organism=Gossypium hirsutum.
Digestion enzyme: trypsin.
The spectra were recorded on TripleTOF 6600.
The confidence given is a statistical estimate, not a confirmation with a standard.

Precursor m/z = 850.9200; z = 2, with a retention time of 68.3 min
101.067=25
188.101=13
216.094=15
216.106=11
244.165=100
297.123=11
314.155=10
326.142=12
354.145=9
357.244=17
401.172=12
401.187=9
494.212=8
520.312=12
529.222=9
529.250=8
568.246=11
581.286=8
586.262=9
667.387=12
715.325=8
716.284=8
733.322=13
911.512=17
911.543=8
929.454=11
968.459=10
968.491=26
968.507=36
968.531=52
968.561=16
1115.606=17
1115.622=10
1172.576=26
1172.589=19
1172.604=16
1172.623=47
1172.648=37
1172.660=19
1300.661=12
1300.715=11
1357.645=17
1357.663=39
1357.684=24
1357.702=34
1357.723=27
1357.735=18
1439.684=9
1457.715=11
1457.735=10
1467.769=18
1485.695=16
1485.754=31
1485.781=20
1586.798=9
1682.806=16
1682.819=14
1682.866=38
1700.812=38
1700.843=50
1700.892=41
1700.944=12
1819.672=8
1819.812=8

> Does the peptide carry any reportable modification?
Negative.

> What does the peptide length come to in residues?
Residues: 15.

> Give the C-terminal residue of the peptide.
Residue: lysine (K).

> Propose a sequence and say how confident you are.
NTQGQGFGPFFYLPK (confidence 0.99)

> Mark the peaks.
188.101: a2; 216.094: b2; 244.165: y2; 326.142: b3-H2O; 357.244: y3; 401.172: b4; 520.312: y4; 568.246: b6-H2O; 586.262: b6; 667.387: y5; 715.325: b7-H2O; 733.322: b7; 911.512: y7; 968.531: y8; 1115.606: y9; 1172.623: y10; 1300.661: y11; 1357.702: y12; 1439.684: b13-H2O; 1485.754: y13; 1586.798: y14; 1700.843: precursor

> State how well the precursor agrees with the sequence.
The expected m/z is 850.9252, making the error -6.1 ppm.